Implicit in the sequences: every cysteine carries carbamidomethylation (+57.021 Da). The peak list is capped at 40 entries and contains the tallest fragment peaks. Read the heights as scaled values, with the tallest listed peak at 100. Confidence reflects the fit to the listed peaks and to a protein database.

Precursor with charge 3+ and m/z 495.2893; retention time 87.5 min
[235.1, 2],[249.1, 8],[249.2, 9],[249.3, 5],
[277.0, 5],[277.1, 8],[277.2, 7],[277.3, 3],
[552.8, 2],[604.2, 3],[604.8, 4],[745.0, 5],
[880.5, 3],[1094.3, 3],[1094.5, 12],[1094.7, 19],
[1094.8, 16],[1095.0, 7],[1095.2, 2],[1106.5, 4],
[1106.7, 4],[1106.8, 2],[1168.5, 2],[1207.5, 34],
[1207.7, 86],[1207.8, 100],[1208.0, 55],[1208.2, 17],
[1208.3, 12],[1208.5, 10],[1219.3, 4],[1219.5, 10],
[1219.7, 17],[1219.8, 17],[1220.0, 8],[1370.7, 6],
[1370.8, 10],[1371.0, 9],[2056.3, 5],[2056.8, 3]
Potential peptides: unassigned
Precursor neutral mass: 1482.846 Da

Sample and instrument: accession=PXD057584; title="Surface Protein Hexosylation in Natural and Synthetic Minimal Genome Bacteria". Species in the dataset: Mycoplasmoides genitalium G37 and Mycoplasma mycoides subsp. capri str. GM12. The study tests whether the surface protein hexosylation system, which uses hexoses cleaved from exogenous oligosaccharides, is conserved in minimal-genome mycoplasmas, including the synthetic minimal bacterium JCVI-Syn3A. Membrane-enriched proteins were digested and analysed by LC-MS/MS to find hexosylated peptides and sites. Conditions of this sample: strain: JCVI-Syn3A; material: membrane-enriched cell fraction; genotype: synthetic minimal genome; medium: SP4 medium with 3 mg/mL maltose; time: stationary phase; extract: trypsin/Lys-C digest, C18 cleanup. The digest was prepared with trypsin. Instrument | LTQ Orbitrap Velos Pro. The fragment scans are low resolution (about ±0.5 m/z).